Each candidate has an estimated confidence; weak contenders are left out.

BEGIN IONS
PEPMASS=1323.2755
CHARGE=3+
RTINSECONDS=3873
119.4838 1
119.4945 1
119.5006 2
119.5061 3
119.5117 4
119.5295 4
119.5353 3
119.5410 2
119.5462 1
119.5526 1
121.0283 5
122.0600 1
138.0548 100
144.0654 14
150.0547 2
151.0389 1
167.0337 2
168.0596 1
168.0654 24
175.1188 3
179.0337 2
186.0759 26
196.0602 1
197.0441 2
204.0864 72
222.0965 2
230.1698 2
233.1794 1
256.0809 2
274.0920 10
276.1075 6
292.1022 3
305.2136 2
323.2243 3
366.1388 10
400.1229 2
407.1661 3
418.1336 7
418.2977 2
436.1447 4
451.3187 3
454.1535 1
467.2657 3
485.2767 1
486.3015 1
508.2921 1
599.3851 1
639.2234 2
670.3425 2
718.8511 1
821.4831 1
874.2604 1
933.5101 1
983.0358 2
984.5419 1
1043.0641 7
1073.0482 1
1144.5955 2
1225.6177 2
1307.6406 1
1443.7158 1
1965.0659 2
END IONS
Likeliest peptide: (+304.21)-MIENGSLSFLPTLR plus an N-glycan near 2085 Da; its composition is open, taking the precursor as the M+1 isotope peak (confidence 90%)
Measured neutral mass: 3966.805 Da
Peak labels: 138.0548 = oxonium HexNAc fragment; 144.0654 = oxonium HexNAc fragment; 168.0654 = oxonium HexNAc-2H2O; 175.1188 = y1; 186.0759 = oxonium HexNAc-H2O; 204.0864 = oxonium HexNAc; 274.0920 = oxonium NeuAc-H2O; 292.1022 = oxonium NeuAc; 305.2136 = intact tag; 366.1388 = oxonium HexHexNAc; 486.3015 = y4; 508.2921 = y9-H2O(2+); 599.3851 = y5; 1043.0641 = Y1(2+); 1144.5955 = Y2(2+); 1225.6177 = Y3(2+)

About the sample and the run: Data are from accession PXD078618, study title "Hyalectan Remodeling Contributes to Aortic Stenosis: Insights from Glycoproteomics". Origin (species): Homo sapiens. Conditions of this sample: material: aortic valve leaflet; extract: guanidine HCl extract, glycopeptide enriched (HILIC-Z); multiplexed groups: control valve, noncalcified and calcified regions of diseased valve, pooled reference. Enzyme: trypsin. Mass spectrometer Orbitrap Ascend, fragmentation HCD.